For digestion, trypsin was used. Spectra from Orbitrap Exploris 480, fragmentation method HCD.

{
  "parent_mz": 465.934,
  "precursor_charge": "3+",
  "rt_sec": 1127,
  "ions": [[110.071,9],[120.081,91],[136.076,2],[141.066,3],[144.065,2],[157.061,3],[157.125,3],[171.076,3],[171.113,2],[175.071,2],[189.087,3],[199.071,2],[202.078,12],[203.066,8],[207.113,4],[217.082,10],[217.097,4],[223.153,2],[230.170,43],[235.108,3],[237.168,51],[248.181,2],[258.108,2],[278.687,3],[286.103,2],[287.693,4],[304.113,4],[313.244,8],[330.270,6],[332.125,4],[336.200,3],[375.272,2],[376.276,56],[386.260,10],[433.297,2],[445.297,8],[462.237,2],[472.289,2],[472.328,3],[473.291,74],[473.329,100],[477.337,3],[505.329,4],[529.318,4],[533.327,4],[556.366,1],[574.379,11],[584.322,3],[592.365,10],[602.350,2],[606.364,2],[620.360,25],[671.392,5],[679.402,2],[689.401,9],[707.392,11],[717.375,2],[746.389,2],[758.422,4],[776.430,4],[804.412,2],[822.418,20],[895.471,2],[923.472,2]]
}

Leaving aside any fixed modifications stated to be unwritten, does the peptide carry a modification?
Yes. Mods: a TMT 6/10/11-plex tag on K2 and a TMT 6/10/11-plex tag on K8.

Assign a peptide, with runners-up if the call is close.
DK[+229.1629]FSDTPK[+229.1629], probability 99%

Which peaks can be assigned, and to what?
473.329 [y2] | 120.081 [imm F] | 473.291 [b2] | 376.276 [y1] | 237.168 [y2(2+)] | 230.170 [cleaved tag] | 620.360 [b3] | 822.418 [b5] | 574.379 [y3] | 707.392 [b4] | 592.365 [a3] | 217.082 [internal-DT] | 689.401 [y4] | 445.297 [a2] | 203.066 [internal-SD] | 671.392 [y4-H2O] | 207.113 [internal-FS-CO] | 758.422 [y5-H2O] | 217.097 [internal-FS-H2O] | 287.693 [y3(2+)] | 304.113 [internal-SDT] | 776.430 [y5] | 235.108 [internal-FS] | 336.200 [y4-H2O(2+)] | 189.087 [internal-DT-CO] | 278.687 [y3-H2O(2+)] | 286.103 [internal-SDT-H2O] | 679.402 [a4] | 175.071 [internal-SD-CO] | 923.472 [b6] | 804.412 [b5-H2O] | 199.071 [internal-DT-H2O] | 602.350 [b3-H2O] | 462.237 [b6(2+)] | 895.471 [a6] | 556.366 [y3-H2O]

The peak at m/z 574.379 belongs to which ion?
What appears at m/z 574.379 is y3, namely the last 3 residues (TPK), charge 1+.

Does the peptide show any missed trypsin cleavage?
1; cleavage was missed after K2.

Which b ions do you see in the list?
b2, b3, b4, b5 and b6.

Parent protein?
S9 family peptidase (EU348_10170, A0A411DME2, Chryseobacterium indologenes), residues 145 to 152.